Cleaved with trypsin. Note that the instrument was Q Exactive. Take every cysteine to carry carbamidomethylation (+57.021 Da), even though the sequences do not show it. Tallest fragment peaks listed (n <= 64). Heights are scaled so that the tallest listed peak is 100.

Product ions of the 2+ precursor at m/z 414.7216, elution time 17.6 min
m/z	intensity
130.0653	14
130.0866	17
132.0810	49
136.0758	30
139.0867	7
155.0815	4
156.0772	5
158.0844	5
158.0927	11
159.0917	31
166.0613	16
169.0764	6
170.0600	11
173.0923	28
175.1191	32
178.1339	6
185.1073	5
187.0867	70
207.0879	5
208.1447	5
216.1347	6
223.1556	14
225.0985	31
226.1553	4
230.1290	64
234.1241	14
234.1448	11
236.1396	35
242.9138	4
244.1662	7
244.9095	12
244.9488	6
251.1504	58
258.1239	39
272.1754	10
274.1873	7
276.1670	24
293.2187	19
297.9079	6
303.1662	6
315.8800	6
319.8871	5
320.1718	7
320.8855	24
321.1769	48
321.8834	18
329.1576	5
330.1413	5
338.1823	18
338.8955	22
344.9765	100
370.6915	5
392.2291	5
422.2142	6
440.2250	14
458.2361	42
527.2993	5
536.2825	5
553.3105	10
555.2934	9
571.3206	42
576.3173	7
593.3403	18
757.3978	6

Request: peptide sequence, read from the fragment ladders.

The neutral mass is 827.429 Da for the 2+ precursor at m/z 414.7216.

y series, C-terminal residue first, counted from water plus a proton (19.018):
y2 234.1448: +215.1270 = possibly K + S
y3 321.1769: +87.0321 = S
y4 458.2361: +137.0592 = H
y5 571.3206: +113.0845 = L/I
y6 757.3978: +186.0772 = W
MH+ - last y ion: 71.04 = A

What the steps support is AWLHS<gap 215.1270>; they leave the rest open. Each L may be isoleucine.

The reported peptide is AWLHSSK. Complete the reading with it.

215.1270: SK, 215.127 by calculation
Its calculated mass is 827.429 Da, and the precursor gives 827.429.

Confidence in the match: secure, 99%
Peak identities:
230.1290	a2+
321.1769	y3+
571.3206	y5+
458.2361	y4+
258.1239	b2+
159.0917	immonium W
338.1823	internal-LHS
130.0866	y1-NH3+
440.2250	y4-H2O+
234.1448	y2+
553.3105	y5-H2O+
320.1718	internal-LHS-H2O
303.1662	y3-H2O+
757.3978	y6+
216.1347	y2-H2O+
370.6915	y6-NH3++